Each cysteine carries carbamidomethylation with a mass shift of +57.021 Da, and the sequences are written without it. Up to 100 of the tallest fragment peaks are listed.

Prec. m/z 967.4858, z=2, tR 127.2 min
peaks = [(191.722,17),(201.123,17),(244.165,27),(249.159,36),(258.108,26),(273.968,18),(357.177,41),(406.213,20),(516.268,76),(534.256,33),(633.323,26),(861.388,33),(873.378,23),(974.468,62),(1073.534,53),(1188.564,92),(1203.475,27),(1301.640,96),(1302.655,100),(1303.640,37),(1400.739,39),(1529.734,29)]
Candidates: {"YLQEVIDVLETDGHFR": "secure, 99%"}
Elemental formula: C87H132N22O28; Monoisotopic mass: 1932.9581 Da; Precursor mass error: -0.6 ppm; Bonds covered: 7 of 15; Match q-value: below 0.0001; Stretches of unproven order: Y1-E4, E10-D12, G13-R16
Matched peaks: a(2) at 249.159, int QE at 258.108, int QEV at 357.177, y(4) at 516.268, b(4) at 534.256, b(5) at 633.323, y(7) at 861.388, y(8) at 974.468, y(9) at 1073.534, y(10) at 1188.564, y(11) at 1301.640, y(11) isotope at 1302.655

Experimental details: Sample from Homo sapiens. The sample: material: retinal pigment epithelium, organelle-enriched fraction; clinical group: no AMD (Minnesota Grading System stage 1). For digestion, trypsin was used. The measurements were made on Orbitrap Fusion Lumos.